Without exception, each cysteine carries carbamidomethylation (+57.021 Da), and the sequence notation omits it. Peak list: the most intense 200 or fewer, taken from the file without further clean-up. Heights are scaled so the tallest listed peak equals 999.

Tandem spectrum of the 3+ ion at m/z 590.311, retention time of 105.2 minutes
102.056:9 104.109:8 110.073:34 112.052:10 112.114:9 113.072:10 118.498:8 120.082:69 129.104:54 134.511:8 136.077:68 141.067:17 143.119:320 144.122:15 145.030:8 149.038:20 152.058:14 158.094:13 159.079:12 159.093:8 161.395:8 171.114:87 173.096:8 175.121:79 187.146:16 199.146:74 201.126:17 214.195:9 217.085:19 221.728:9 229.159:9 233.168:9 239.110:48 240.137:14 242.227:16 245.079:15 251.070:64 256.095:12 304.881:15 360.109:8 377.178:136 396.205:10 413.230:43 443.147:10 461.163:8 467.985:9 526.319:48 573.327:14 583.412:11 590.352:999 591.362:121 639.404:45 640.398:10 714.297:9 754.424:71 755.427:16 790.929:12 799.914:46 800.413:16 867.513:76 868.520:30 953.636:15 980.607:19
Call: GIGTDEDTIIDIITHR
Confidence in the match: very high, 99%
Modifications: none
Calculated monoisotopic mass: 1767.9003 Da
Explained intensity: 35%
Bonds covered: 8 of 15
Precursor neutral mass: 1767.911 Da
Order not fixed by the main ion series: G1-I2, G3-T8, T14-H15
Fragment ions:
* 102.056 = imm. E
* 110.073 = imm. H
* 141.067 = GT-H2O internal
* 143.119 = a2
* 144.122 = a2 iso1
* 158.094 = y1-NH3
* 159.079 = GT internal
* 171.114 = b2
* 175.121 = y1
* 217.085 = TD internal
* 245.079 = DE internal
* 360.109 = DED internal
* 396.205 = y3-NH3
* 413.230 = y3
* 526.319 = y4
* 639.404 = y5
* 754.424 = y6
* 755.427 = y6 iso1
* 799.914 = y14++
* 800.413 = y14++ iso1
* 867.513 = y7
* 868.520 = y7 iso1
* 980.607 = y8

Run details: Taxon: Oryctolagus sp. 'Rabbit_OD'. Sample details: material: purified SUMO-remnant antibody; treatment: cross-linked with NQTGG peptide (DSS). The protease here was trypsin.